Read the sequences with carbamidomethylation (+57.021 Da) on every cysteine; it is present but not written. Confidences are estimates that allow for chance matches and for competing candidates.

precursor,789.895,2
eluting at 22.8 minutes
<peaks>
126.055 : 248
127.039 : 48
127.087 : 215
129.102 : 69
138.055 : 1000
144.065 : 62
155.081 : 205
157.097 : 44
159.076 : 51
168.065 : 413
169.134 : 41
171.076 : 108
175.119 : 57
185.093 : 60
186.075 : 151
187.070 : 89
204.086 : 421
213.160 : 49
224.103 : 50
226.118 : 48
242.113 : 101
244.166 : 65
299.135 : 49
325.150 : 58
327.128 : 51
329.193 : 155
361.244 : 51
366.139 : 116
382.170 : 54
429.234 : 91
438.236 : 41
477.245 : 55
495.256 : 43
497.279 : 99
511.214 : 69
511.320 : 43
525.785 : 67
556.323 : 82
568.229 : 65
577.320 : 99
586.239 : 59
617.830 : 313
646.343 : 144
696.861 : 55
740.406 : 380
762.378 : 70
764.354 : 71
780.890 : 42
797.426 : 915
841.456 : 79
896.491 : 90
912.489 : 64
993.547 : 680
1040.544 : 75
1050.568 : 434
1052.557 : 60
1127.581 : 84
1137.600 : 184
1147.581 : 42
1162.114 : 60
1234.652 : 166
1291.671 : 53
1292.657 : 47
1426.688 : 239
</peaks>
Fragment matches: y1 +R at 175.12, y3 +GP at 329.19, y6 +GAV at 556.32, y8 +P[+15.9949]A at 740.41, y9 +G at 797.43, y10 +V at 896.49, y11 +P at 993.55, y11²⁺ at 497.28, y12 +G at 1050.57, y12²⁺ at 525.79, y13 +S at 1137.60, y14 +P at 1234.65, y14²⁺ at 617.83, y15 +G at 1291.67, y15²⁺ at 646.34, y16²⁺ +T at 696.86, b2 +GE at 187.07, b7 at 586.24, b4-H2O at 327.13, b6-H2O at 511.21, b7-H2O at 568.23, b9-H2O at 764.35, a2 at 159.08, prec-H2O²⁺ at 780.89, internal-GP-CO at 127.09, internal-VG-CO at 129.10, internal-GP at 155.08, internal-VG at 157.10, internal-GP[+15.9949] at 171.08, internal-PS at 185.09, internal-GPS-H2O at 224.10, internal-GPS at 242.11, internal-GPSG at 299.14, internal-PSGPV at 438.24, internal-PSGPVG at 495.26
Leading candidate: GETGPSGPVGP[+15.9949]AGAVGPR
Probability: 0.70
Other contenders: none
Measured neutral mass: 1577.775 Da

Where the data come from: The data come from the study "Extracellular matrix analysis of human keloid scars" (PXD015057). This sample is of Homo sapiens origin. Proteins were digested with trypsin. The instrument was Q Exactive.